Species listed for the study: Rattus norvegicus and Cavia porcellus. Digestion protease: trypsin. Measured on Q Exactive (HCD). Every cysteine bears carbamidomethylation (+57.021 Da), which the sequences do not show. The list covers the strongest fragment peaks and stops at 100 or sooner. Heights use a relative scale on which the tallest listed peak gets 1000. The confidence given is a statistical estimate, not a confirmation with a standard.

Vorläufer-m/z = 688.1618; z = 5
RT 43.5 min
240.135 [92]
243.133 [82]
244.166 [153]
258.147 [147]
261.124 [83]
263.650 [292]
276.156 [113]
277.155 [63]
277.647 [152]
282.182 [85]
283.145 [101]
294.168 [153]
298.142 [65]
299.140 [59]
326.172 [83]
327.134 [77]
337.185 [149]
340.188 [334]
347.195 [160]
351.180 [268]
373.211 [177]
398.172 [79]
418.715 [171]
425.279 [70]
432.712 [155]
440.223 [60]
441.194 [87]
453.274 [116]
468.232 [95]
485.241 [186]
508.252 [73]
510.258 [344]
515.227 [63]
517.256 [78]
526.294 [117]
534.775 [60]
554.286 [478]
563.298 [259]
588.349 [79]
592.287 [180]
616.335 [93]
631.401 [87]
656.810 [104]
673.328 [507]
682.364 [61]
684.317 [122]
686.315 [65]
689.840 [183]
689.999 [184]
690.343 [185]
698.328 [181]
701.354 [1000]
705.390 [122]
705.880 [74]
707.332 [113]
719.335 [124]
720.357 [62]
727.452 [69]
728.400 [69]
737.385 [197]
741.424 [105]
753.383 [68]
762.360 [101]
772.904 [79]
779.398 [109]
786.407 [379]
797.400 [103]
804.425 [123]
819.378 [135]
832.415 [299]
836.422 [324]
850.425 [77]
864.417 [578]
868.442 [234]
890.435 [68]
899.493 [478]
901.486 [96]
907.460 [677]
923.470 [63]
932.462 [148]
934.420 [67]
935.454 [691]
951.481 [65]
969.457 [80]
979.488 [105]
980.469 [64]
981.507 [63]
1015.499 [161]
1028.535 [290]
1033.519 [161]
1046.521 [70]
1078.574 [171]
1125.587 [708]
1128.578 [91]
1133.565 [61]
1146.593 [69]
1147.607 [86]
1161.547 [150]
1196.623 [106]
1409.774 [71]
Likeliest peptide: GPAAAAHDAGITIFSVGVAWAPLDDLKDM[Oxidation]ASKPK [highly likely]
Molecular formula: C154H242N40O47S
Monoisotopic mass: 3435.7497 Da
Mass error: +6.7 ppm
Share of listed intensity explained: 11%
Bond coverage: 8 of 33
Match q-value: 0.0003
Stretches of unproven order: G1-A9, F14-W20, P22-K32, P33-K34
Ion assignments: 244.166 is y(2) | 508.252 is b(12)-H2O++ | 517.256 is b(12)++ | 705.390 is y(13)-CH4SO++ | 728.400 is y(7)-CH4SO | 737.385 is y(13)++ | 762.360 is b(9) | 772.904 is y(14)++ | 819.378 is b(10) | 932.462 is b(11) | 1015.499 is b(12)-H2O | 1033.519 is b(12) | 1078.574 is b(23)-H2O++ | 1128.578 is b(13)-H2O | 1146.593 is b(13) | 1409.774 is y(13)-CH4SO
Probable second peptide in the scan: RHPYFYAPELLYYAEK, 3+, precursor 687.35. Ions: 276.156 is y(2) | 294.168 is b(2) | 347.195 is y(3) | 510.258 is y(4) | 554.286 is b(4) | 701.354 is b(5) | 786.407 is y(6) | 864.417 is b(6) | 899.493 is y(7) | 935.454 is b(7) | 1028.535 is y(8) | 1125.587 is y(9) | 1161.547 is b(9) | 1196.623 is y(10)